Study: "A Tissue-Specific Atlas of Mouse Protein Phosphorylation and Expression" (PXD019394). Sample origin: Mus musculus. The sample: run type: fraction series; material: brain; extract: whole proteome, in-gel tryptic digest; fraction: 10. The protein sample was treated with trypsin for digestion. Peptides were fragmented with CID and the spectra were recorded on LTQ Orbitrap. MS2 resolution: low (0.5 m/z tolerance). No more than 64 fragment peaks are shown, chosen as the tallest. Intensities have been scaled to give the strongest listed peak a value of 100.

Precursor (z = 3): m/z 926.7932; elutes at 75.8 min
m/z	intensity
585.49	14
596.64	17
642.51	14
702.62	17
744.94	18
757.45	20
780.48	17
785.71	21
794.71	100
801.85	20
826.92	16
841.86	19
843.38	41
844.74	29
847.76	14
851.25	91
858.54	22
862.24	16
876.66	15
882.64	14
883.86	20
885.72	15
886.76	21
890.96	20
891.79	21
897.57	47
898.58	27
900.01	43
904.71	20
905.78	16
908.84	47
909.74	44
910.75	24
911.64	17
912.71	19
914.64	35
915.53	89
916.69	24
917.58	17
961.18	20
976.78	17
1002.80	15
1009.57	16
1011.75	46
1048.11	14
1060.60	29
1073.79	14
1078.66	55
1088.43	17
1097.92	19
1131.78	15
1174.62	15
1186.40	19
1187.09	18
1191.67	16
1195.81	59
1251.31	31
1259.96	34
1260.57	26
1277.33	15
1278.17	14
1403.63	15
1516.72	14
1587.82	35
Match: SSFVC[+57.0215]VILSHGDEGVIYGTN[+0.9840]GPVELK (prob. 0.90)
Modified residues: carbamidomethylation on C5 and deamidation on N20
Calculated mass: 2777.3582 Da
Error: -0.2 ppm
From protein: Caspase-3 (Casp3, P70677)
Protein positions: 112-137
Order not fixed by the main ion series: S1-G14, P22-V23, L25-K26
Assigned peaks: 585.49: y5+ | 642.51: y6+ | 744.94: b14++ | 757.45: y7+ | 794.71: b15++ | 851.25: b16++ | 858.54: y8+ | 915.53: y9+ | 916.69: y9+ 13C | 961.18: b18++ | 1011.75: b19++ | 1078.66: y10+ | 1097.92: b21++ | 1174.62: y11-NH3+ | 1191.67: y11+ | 1195.81: b23++ | 1251.31: b24-H2O++ | 1259.96: b24++ | 1587.82: b15+